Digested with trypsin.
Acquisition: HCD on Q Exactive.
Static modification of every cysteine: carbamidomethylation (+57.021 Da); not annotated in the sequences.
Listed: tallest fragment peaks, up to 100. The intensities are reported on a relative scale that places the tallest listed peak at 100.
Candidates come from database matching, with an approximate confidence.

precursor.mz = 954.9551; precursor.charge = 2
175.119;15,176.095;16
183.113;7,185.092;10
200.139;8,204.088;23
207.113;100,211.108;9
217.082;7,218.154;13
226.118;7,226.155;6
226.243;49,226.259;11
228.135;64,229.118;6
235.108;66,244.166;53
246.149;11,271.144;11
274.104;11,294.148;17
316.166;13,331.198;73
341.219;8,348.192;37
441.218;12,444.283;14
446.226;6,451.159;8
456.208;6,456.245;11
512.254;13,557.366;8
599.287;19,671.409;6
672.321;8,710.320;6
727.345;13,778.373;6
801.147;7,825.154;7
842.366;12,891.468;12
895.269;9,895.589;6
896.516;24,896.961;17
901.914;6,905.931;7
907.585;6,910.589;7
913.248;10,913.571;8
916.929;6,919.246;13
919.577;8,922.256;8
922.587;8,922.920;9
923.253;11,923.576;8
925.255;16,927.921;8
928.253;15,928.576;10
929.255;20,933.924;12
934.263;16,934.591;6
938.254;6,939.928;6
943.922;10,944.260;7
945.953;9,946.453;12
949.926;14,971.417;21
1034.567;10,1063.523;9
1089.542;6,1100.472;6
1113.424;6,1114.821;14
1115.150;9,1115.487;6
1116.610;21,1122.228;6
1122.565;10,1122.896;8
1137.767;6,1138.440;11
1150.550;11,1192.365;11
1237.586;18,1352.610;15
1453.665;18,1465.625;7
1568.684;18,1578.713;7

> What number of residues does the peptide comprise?
Residues: 17.

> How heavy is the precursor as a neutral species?
A neutral mass of 1907.896 Da follows from (m/z − 1.00728) × 2.

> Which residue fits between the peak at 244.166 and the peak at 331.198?
The gap equals 87.032 and corresponds to serine (S), which has a residue mass of 87.032.

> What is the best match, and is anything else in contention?
LNIDTDSSS[Phospho]PQNIISPK (95%)

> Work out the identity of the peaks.
331.198 y3, 228.135 b2, 244.166 y2, 896.516 y8, 1237.586 y11, 1568.684 y14, 1453.665 y13, 1352.610 y12, 444.283 y4, 946.453 precursor-H2O^2+ isotope, 456.245 b4, 1150.550 y10, 1063.523 y9, 945.953 precursor-H2O^2+, 211.108 b2-NH3, 341.219 b3, 557.366 y5, 200.139 a2, 672.321 b6, 1578.713 b14, 1465.625 b13, 671.409 y6, 226.155 y2-H2O

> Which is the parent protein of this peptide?
(thale cress) hypothetical protein (AT9943_LOCUS13494, A0A7G2EWY9), residues 426 to 442; it is shared, with other genes numbering 7.